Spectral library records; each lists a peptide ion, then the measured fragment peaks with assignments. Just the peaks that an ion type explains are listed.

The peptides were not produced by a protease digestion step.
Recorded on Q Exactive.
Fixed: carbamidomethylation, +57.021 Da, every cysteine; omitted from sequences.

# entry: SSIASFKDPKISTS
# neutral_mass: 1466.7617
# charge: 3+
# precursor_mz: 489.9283
# m/e, INTENSITY, Ion
147.077, 49, a2
157.134, 15, int(IA-28)
173.129, 40, int(SI-28)
175.072, 33, b2
185.129, 18, int(IA)
189.087, 29, y2-18
201.124, 15, int(SI)
207.098, 15, y2
226.155, 29, int(PK)
254.150, 9, int(SIA-18)
270.145, 30, b3-18
272.161, 13, int(SIA)
276.171, 16, int(FK)
288.156, 8, b3
339.240, 26, int(PKI)
341.182, 14, b4-18
391.199, 7, int(FKD)
426.271, 11, int(PKIS)
438.246, 7, y8(2+)
454.267, 9, int(DPKI)
478.230, 25, int(SFKD)
527.320, 15, int(PKIST)
535.309, 10, y5
555.299, 17, y10(2+)
581.810, 7, y11-18(2+)
590.815, 29, y11(2+)
632.362, 100, y6
647.358, 13, y12(2+)
747.390, 15, y7
836.416, 10, b8
875.484, 21, y8
1004.542, 15, y9-18
1109.586, 9, y10
Certainty: almost certain, 99%

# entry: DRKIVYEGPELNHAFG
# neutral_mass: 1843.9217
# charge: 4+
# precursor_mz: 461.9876
# m/e, INTENSITY, Ion
205.097, 20, y2-18
223.108, 24, y2
284.125, 21, int(EGP)
323.146, 74, int(NHA)
365.194, 39, int(LNH)
388.226, 19, b6(2+)
431.204, 25, y4
436.231, 33, int(LNHA)
481.259, 100, b8(2+)
513.315, 24, b4
517.936, 24, b13(3+)
529.785, 25, b9(2+)
545.246, 37, y5
594.307, 47, b10(2+)
612.383, 56, b5
650.852, 18, b11(2+)
658.330, 28, y6
698.866, 20, b12-18(2+)
707.871, 77, b12(2+)
775.448, 21, b6
787.413, 53, y14(2+)
904.490, 51, b7
961.512, 47, b8
Certainty: almost certain, 99%

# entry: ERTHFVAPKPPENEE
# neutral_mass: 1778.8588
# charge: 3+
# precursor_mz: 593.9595
# m/e, INTENSITY, Ion
148.061, 16, y1
169.097, 5, int(AP)
199.108, 6, int(PE-28)
226.155, 9, int(PK)
227.102, 5, int(PE)
239.114, 9, int(TH)
244.093, 4, int(EN)
259.093, 8, y2-18
262.633, 9, b4(2+)
324.155, 19, int(PPE)
336.167, 61, b5(2+)
385.701, 29, b6(2+)
421.218, 31, b7(2+)
438.201, 6, int(PPEN)
496.261, 8, a4
524.259, 90, b4
567.240, 7, int(PPENE)
588.293, 20, precursor-17(3+)
671.329, 24, b5
695.365, 7, b12(2+)
714.295, 100, y6
752.385, 6, b13(2+)
770.392, 16, b6
813.443, 7, a7
825.920, 7, y14(2+)
841.434, 38, b7
939.439, 36, y8
1010.482, 7, y9
1066.578, 7, b9
Certainty: almost certain, 99%

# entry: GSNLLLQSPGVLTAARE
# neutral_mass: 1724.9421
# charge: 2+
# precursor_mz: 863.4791
# m/e, INTENSITY, Ion
199.181, 1, int(LL-28)
200.140, 2, int(NL-28)
202.083, 2, int(SN)
227.176, 3, int(LL)
228.134, 3, int(NL)
231.109, 2, a3
241.093, 2, b3-18
254.149, 2, int(PGV)
259.104, 21, b3
344.193, 17, a4
354.177, 5, b4-18
355.234, 2, int(LLQ)
372.188, 26, b4
375.199, 6, y3
446.236, 6, y4
457.278, 10, a5
467.262, 3, b5-18
468.244, 15, b5-17
485.272, 17, b5
547.283, 10, y5
570.361, 3, a6
580.347, 3, b6-18
581.330, 7, b6-17
598.356, 7, b6
660.369, 12, y6
709.388, 2, b7-17
796.421, 2, b8-17
816.461, 3, y8
913.511, 100, y9
982.536, 3, y10-18
1000.543, 85, y10
1110.595, 9, y11-18
1111.578, 19, y11-17
1128.603, 70, y11
1223.684, 3, y12-18
1241.686, 82, y12
1354.771, 20, y13
Certainty: almost certain, 99%